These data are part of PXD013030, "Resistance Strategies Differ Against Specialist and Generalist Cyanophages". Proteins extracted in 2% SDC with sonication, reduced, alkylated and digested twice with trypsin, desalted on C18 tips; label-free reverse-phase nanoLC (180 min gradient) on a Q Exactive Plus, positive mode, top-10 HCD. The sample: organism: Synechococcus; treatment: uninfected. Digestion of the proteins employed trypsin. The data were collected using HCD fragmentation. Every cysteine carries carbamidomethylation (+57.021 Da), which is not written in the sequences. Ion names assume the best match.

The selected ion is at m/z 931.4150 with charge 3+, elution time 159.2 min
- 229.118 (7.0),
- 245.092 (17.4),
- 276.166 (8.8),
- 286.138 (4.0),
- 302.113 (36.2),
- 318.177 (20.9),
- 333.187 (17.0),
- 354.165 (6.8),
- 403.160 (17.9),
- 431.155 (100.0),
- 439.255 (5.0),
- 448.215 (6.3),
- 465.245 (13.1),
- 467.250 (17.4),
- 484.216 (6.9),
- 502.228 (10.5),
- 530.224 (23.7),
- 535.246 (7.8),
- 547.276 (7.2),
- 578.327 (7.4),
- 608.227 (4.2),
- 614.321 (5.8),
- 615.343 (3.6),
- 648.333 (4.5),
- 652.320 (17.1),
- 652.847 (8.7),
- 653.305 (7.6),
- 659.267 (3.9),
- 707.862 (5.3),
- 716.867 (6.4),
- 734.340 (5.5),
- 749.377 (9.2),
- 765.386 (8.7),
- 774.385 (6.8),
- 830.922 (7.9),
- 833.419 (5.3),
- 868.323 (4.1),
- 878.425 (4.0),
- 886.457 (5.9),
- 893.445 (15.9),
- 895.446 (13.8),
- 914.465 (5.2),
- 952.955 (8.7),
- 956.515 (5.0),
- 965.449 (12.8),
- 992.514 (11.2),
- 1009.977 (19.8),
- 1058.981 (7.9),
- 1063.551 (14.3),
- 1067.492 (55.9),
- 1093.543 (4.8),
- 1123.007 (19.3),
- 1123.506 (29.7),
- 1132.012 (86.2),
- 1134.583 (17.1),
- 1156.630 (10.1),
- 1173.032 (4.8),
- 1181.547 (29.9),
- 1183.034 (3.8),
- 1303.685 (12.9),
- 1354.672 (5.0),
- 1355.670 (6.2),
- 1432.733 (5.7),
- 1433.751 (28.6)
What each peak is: 276.17 y2 +TR; 333.19 y3 +G; 448.22 y4 +D; 535.25 y5 +S; 648.33 y6 +L; 749.38 y7 +T; 878.43 y8 +E; 965.45 y9 +S; 1093.54 y10 +K; 547.28 y10++; 1303.69 y12 +PI; 1432.73 y13 +E; 716.87 y13++; 774.39 y14++ +D; 830.92 y15++ +L; 895.45 y16++ +E; 952.96 y17++ +D; 1009.98 y18++ +N; 1067.49 y19++ +D; 1132.01 y20++ +E; 1181.55 y21++ +V; 245.09 b2 +FN[Ammonia-loss]; 302.11 b3 +G; 431.16 b4 +E; 530.22 b5 +V; 659.27 b6 +E; 707.86 y13-H2O++; 1058.98 y19-NH3++; 1123.01 y20-H2O++; 1123.51 y20-NH3++; 403.16 a4; 502.23 a5; 229.12 int EV; 286.14 int GEV
Possible identities:
1. FN[Ammonia-loss]GEVEDNDELDEPIKSETLSDGTR: fair, 70%
Observed mass: 2791.223 Da